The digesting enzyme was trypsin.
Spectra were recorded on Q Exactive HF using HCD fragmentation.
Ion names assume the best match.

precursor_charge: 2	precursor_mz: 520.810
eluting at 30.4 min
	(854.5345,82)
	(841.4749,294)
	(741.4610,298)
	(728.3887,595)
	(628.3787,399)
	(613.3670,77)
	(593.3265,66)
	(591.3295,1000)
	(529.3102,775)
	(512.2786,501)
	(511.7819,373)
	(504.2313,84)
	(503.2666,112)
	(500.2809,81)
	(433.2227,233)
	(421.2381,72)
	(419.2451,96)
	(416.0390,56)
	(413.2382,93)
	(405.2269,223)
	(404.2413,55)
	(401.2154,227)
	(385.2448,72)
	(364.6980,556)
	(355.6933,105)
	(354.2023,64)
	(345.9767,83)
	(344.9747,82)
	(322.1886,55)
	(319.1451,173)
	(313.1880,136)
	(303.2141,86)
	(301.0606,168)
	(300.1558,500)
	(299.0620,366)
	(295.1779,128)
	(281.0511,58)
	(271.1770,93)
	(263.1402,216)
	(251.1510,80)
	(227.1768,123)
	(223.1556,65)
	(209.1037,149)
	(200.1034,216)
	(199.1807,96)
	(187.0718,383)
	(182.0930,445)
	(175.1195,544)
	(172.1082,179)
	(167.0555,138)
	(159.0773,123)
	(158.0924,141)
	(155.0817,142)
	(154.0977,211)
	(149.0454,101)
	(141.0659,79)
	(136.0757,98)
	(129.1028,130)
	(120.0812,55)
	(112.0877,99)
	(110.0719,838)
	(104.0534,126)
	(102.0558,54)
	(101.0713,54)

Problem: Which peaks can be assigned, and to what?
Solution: immonium E = 102.06, immonium R-NH3 = 112.09, y1-H2O = 129.10, a2 = 159.08, b2 = 187.07, b3 = 300.16, y2 = 303.21, a4 = 385.24, b4 = 413.24, y4-NH3 = 512.28, y4 = 529.31, y5 = 628.38, y6 = 741.46

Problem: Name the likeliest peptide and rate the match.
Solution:
* GELLVPERK (prob. 98%)

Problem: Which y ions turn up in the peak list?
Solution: y2, y4, y5 and y6.

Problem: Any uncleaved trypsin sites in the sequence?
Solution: n = 1; after R8.